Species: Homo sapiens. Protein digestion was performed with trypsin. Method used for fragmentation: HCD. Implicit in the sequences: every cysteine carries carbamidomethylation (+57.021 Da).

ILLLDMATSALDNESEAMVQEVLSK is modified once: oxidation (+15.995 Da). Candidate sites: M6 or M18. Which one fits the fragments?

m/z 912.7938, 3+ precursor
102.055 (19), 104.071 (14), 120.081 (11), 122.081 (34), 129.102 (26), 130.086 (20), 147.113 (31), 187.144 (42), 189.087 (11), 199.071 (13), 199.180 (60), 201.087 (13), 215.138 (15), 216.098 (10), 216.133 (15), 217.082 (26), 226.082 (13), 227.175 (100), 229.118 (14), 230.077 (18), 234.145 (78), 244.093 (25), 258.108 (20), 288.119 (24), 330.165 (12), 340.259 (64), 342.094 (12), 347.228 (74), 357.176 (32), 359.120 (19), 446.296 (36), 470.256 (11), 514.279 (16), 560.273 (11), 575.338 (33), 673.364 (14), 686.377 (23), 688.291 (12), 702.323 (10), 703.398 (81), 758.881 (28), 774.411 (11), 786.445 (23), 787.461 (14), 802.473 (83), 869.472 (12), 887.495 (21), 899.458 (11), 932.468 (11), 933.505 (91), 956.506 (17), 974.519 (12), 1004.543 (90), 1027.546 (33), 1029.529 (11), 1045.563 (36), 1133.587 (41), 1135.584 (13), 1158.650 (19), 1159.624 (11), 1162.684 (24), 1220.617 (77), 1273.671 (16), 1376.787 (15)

The site turns out to be M6: ILLLDM[Oxidation]ATSALDNESEAMVQEVLSK. For y8 at 933.505, y9 at 1004.543 and y11 at 1220.617, M6 gives a match and placement on M18 gives none.

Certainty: 0.99
Matched peaks: y1 at 147.113, y2 at 234.145, y3 at 347.228, y4 at 446.296, y5 at 575.338, y6 at 703.398, y7 at 802.473, y8 at 933.505, y9 at 1004.543, y10 at 1133.587, y11 at 1220.617, b2 at 227.175, b3 at 340.259, b7 at 786.445, b8 at 887.495, b9 at 974.519, b10 at 1045.563, b11 at 1158.650, b12 at 1273.671, y1-H2O at 129.102, y1-NH3 at 130.086, y2-H2O at 216.133, y4-NH3²⁺ at 215.138, y6-NH3 at 686.377, b8-H2O at 869.472, b9-H2O at 956.506, b10-H2O at 1027.546, a2 at 199.180, internal TS at 189.087, internal ES-H2O at 199.071, internal EA at 201.087, internal NE-CO at 216.098, internal ES at 217.082, internal NE-H2O at 226.082, internal LD at 229.118, internal DN at 230.077, internal NE at 244.093, internal QE at 258.108, internal SEA at 288.119, internal VQE at 357.176, internal DNE at 359.120, imm. E at 102.055